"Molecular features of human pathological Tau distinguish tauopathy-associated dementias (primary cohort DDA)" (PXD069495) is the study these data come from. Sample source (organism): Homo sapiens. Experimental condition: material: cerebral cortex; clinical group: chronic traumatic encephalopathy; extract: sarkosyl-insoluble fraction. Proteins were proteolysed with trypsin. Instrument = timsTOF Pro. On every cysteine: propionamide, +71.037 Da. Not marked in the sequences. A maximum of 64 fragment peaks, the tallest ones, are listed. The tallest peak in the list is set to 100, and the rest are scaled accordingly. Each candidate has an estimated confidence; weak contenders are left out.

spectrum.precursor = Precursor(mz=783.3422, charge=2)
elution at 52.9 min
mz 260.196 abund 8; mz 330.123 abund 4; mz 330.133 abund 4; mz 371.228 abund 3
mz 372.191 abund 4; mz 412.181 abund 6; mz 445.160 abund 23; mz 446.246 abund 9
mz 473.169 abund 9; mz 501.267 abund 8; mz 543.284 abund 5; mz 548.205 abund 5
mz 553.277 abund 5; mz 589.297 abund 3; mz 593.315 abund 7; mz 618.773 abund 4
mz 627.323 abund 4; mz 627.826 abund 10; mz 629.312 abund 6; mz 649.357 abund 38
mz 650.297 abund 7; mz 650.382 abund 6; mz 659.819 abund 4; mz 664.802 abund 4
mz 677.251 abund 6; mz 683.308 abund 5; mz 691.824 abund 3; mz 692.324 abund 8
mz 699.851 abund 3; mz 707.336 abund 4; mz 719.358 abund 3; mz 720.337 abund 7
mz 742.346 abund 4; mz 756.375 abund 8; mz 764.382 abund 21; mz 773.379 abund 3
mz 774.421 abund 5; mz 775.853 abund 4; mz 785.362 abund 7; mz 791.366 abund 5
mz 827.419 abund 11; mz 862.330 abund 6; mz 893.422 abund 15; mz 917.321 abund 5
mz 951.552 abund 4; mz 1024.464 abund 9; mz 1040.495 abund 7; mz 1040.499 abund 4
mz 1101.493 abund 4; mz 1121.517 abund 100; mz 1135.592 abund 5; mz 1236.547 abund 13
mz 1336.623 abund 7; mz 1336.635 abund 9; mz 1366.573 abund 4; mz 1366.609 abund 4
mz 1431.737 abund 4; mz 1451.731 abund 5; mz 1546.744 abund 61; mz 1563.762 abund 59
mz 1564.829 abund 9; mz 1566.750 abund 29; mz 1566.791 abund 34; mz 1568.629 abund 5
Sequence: AEEDPMEDPYELK, probability 0.99
Mods: none | Elemental formula: C67H100N14O27S | Calculated monoisotopic mass: 1564.6603 Da | Precursor error: +6.1 ppm | Explained intensity: 37% | Order not shown by the fragments: A1-E2, P9-E11, L12-K13
Interpreted peaks:
mz 260.196 abund 8 "y2"; mz 330.123 abund 4 "unknown"; mz 330.133 abund 4 "b3"; mz 371.228 abund 3 "y3-H2O"
mz 372.191 abund 4 "unknown"; mz 412.181 abund 6 "unknown"; mz 445.160 abund 23 "b4"; mz 446.246 abund 9 "unknown"
mz 473.169 abund 9 "internal EDPM"; mz 501.267 abund 8 "unknown"; mz 543.284 abund 5 "unknown"; mz 548.205 abund 5 "unknown"
mz 553.277 abund 5 "unknown"; mz 589.297 abund 3 "unknown"; mz 593.315 abund 7 "unknown"; mz 618.773 abund 4 "y10++"
mz 627.323 abund 4 "unknown"; mz 627.826 abund 10 "unknown"; mz 629.312 abund 6 "unknown"; mz 649.357 abund 38 "y5"
mz 650.297 abund 7 "unknown"; mz 650.382 abund 6 "unknown"; mz 659.819 abund 4 "unknown"; mz 664.802 abund 4 "unknown"
mz 677.251 abund 6 "unknown"; mz 683.308 abund 5 "y11++"; mz 691.824 abund 3 "unknown"; mz 692.324 abund 8 "unknown"
mz 699.851 abund 3 "unknown"; mz 707.336 abund 4 "unknown"; mz 719.358 abund 3 "unknown"; mz 720.337 abund 7 "unknown"
mz 742.346 abund 4 "unknown"; mz 756.375 abund 8 "unknown"; mz 764.382 abund 21 "y6"; mz 773.379 abund 3 "unknown"
mz 774.421 abund 5 "unknown"; mz 775.853 abund 4 "unknown"; mz 785.362 abund 7 "unknown"; mz 791.366 abund 5 "unknown"
mz 827.419 abund 11 "unknown"; mz 862.330 abund 6 "unknown"; mz 893.422 abund 15 "y7"; mz 917.321 abund 5 "b8"
mz 951.552 abund 4 "unknown"; mz 1024.464 abund 9 "y8"; mz 1040.495 abund 7 "unknown"; mz 1040.499 abund 4 "unknown"
mz 1101.493 abund 4 "unknown"; mz 1121.517 abund 100 "y9"; mz 1135.592 abund 5 "unknown"; mz 1236.547 abund 13 "y10"
mz 1336.623 abund 7 "unknown"; mz 1336.635 abund 9 "unknown"; mz 1366.573 abund 4 "unknown"; mz 1366.609 abund 4 "unknown"
mz 1431.737 abund 4 "unknown"; mz 1451.731 abund 5 "unknown"; mz 1546.744 abund 61 "unknown"; mz 1563.762 abund 59 "unknown"
mz 1564.829 abund 9 "unknown"; mz 1566.750 abund 29 "unknown"; mz 1566.791 abund 34 "unknown"; mz 1568.629 abund 5 "unknown"